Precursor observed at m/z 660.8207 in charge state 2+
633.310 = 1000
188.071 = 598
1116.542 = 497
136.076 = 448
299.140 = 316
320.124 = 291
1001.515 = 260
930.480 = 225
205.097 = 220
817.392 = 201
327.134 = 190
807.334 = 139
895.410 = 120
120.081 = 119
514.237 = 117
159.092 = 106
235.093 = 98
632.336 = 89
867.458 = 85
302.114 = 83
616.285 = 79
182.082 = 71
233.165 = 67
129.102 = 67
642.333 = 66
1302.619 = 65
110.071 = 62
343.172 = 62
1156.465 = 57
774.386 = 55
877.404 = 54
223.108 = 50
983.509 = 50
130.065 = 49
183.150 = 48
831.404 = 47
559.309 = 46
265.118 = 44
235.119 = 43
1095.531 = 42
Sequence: KTLTDEELADW
Est. probability: 99%
Next best: n/a
Mods: none
Chemical formula: C58H89N13O22
Calculated mass: 1319.6245 Da
Bond coverage: 5 of 10
Taxon: Homo sapiens
Neutral mass: 1319.627 Da
Residues the ladder does not order: K1-D5
Fragment assignments:
633.310 = 1000 "?"
188.071 = 598 "?"
1116.542 = 497 "b10"
136.076 = 448 "?"
299.140 = 316 "?"
320.124 = 291 "y2"
1001.515 = 260 "b9"
930.480 = 225 "b8"
205.097 = 220 "y1"
817.392 = 201 "b7"
327.134 = 190 "?"
807.334 = 139 "?"
895.410 = 120 "?"
120.081 = 119 "?"
514.237 = 117 "?"
159.092 = 106 "immonium W"
235.093 = 98 "?"
632.336 = 89 "?"
867.458 = 85 "?"
302.114 = 83 "y2-H2O"
616.285 = 79 "?"
182.082 = 71 "?"
233.165 = 67 "?"
129.102 = 67 "?"
642.333 = 66 "?"
1302.619 = 65 "?"
110.071 = 62 "?"
343.172 = 62 "?"
1156.465 = 57 "?"
774.386 = 55 "?"
877.404 = 54 "?"
223.108 = 50 "?"
983.509 = 50 "b9-H2O"
130.065 = 49 "?"
183.150 = 48 "?"
831.404 = 47 "?"
559.309 = 46 "b5"
265.118 = 44 "?"
235.119 = 43 "?"
1095.531 = 42 "?"

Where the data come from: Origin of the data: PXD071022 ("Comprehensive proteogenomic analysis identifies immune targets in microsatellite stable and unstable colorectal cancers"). The biological source of the sample is Homo sapiens. Protease digestion: not performed. Instrument = Orbitrap Ascend.